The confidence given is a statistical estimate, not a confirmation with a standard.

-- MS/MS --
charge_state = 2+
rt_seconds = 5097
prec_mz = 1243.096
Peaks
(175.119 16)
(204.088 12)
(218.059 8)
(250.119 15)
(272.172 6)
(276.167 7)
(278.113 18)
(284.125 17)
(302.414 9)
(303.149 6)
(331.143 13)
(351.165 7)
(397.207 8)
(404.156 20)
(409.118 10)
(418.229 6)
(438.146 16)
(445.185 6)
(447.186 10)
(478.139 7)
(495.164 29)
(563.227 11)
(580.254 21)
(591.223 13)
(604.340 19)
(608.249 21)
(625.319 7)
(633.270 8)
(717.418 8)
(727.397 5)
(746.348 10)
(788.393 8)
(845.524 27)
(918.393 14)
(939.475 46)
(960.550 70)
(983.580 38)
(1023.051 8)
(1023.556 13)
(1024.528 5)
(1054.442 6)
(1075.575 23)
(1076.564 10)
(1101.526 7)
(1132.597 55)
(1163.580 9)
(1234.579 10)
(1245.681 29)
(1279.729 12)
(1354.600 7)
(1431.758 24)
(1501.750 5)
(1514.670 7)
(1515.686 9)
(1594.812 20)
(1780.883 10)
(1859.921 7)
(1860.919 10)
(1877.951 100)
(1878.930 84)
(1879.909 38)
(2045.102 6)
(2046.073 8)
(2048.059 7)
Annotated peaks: y1 +R = 175.119, y2 +T = 276.167, y5 +SQL = 604.340, y6 +I = 717.418, y7 +K = 845.524, y8 +D = 960.550, y9 +N[Deamidated] = 1075.575, y10 +G = 1132.597, y11 +L = 1245.681, y12 +W = 1431.758, y13 +Y = 1594.812, y15 +GE = 1780.883, y16 +P = 1877.951, y16++ = 939.475, y18 +GL = 2048.059, y18++ = 1024.528, b2 +NY = 278.113, b3 +C[Carbamidomethyl] = 438.146, b4 +G = 495.164, b5 +L = 608.249, b9 = 1054.442, y16-H2O = 1859.921, y16-NH3 = 1860.919, b4-NH3 = 478.139, b5-NH3 = 591.223, a2 = 250.119, a5 = 580.254, parent-NH3++ = 1234.579, C[Carbamidomethyl]G internal = 218.059, PGE internal = 284.125, C[Carbamidomethyl]GL internal = 331.143, LPGE internal = 397.207, PGEY internal = 447.186, PGEYW internal = 633.270, PGEYWL internal = 746.348
First choice: NYC[Carbamidomethyl]GLPGEYWLGN[Deamidated]DKISQLTR
Certainty: 99%
Calculated monoisotopic mass: 2484.1744 Da; Cleavages seen: 16 of 20; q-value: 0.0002; Source protein: Fibrinogen beta chain (FGB, P02675); Position in protein: 314-334; Order not shown by the fragments: N1-Y2, G7-E8, S17-L19

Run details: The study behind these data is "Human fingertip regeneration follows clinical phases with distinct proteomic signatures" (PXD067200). Organism of origin: Homo sapiens. Recorded for this sample: material: wound fluid; clinical group: fingertip amputation wound; treatment: silicone finger cap. Cleavage enzyme: trypsin. Acquisition was done on Q Exactive HF.